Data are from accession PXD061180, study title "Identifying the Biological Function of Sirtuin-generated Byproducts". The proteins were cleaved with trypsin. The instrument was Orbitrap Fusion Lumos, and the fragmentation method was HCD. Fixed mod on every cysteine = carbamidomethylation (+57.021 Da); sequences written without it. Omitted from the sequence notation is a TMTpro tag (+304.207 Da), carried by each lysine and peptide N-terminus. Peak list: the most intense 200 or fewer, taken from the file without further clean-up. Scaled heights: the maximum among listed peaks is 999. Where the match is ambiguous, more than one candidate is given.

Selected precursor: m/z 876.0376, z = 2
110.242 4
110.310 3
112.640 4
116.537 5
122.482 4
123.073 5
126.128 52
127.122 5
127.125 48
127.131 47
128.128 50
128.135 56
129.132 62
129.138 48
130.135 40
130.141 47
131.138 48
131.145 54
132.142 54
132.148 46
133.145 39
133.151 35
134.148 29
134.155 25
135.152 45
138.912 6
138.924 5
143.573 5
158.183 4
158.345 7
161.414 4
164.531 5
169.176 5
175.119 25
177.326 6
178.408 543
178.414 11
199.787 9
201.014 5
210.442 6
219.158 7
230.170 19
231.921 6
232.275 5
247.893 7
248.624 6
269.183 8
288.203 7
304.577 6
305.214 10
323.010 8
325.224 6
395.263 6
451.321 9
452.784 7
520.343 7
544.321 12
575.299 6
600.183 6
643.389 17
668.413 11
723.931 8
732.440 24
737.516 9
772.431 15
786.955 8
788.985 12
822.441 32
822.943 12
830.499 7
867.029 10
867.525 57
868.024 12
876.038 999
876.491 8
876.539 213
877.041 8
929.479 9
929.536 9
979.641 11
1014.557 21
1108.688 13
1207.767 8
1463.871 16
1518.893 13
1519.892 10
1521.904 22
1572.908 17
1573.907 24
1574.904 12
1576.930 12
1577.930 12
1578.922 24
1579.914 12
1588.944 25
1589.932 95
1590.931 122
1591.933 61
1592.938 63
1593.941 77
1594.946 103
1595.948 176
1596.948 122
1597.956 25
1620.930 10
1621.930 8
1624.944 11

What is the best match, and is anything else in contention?
KLEEVQQLR
How sure: 99%

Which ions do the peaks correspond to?
175.119 is y1 +R | 288.203 is y2 +L | 544.321 is y4 +QQ | 643.389 is y5 +V | 772.431 is y6 +E | 1014.557 is y8 +LE | 737.516 is b1 +K | 979.641 is b3 +LE | 1108.688 is b4 +E | 668.413 is b6²⁺ +VQ | 1463.871 is b7 +Q | 732.440 is b7²⁺ | 788.985 is b8²⁺ +L | 723.931 is b7-NH3²⁺ | 867.029 is precursor-H2O²⁺ | 867.525 is precursor-NH3²⁺ | 876.038 is precursor²⁺ | 305.214 is tag ion | 126.128 is tag reporter | 127.122 is tag reporter | 127.125 is tag reporter | 127.131 is tag reporter | 128.128 is tag reporter | 128.135 is tag reporter | 129.132 is tag reporter | 129.138 is tag reporter | 130.135 is tag reporter | 130.141 is tag reporter | 131.138 is tag reporter | 131.145 is tag reporter | 132.142 is tag reporter | 132.148 is tag reporter | 133.145 is tag reporter | 133.151 is tag reporter | 134.148 is tag reporter | 134.155 is tag reporter | 135.152 is tag reporter | 868.024 is precursor-NH3²⁺ M+1 | 876.539 is precursor²⁺ M+1 | 877.041 is precursor²⁺ M+2

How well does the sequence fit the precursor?
Error +0.5 ppm vs. calculated m/z 876.0372.

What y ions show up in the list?
y1, y2, y4, y5, y6 and y8.

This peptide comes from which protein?
Centrosomal protein of 85 kDa (CEP85, Q6P2H3), residues 729 to 737.